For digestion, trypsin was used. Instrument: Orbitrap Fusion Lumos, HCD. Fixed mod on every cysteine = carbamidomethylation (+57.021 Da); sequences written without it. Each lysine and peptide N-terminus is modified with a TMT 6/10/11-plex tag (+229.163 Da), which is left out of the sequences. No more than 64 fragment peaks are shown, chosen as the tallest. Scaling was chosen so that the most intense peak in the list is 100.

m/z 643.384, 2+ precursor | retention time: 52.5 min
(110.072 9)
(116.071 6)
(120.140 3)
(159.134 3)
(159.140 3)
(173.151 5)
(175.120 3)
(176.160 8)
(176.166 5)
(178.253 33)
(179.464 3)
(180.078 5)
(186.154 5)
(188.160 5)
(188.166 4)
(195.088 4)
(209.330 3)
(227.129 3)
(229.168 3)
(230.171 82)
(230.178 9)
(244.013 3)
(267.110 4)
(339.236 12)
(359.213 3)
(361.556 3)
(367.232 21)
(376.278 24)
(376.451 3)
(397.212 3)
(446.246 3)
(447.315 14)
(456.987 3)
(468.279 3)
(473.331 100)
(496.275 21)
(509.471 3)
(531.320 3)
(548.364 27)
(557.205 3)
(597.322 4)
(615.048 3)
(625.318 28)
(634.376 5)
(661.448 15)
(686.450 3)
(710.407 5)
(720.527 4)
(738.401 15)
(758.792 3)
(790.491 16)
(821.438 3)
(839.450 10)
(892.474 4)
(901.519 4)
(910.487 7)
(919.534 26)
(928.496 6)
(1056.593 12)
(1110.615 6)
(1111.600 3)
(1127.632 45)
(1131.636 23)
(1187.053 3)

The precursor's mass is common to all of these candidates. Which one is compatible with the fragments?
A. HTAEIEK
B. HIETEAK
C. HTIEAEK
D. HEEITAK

(D)
For the b and y ions, the match counts are 5 for A, 7 for B, 6 for C and 12 for D.

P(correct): 0.99
Fragment matches: imm H 110.072; tag ion 230.171; a1 339.236; b1 367.232; y1 376.278; y2 447.315; a2 468.279; b2 496.275; y3 548.364; a3 597.322; b3 625.318; p-H2O 2+ 634.376; y4 661.448; a4 710.407; b4 738.401; y5 790.491; b5-H2O 821.438; b5 839.450; b6-H2O 892.474; y6-H2O 901.519; b6 910.487; y6 919.534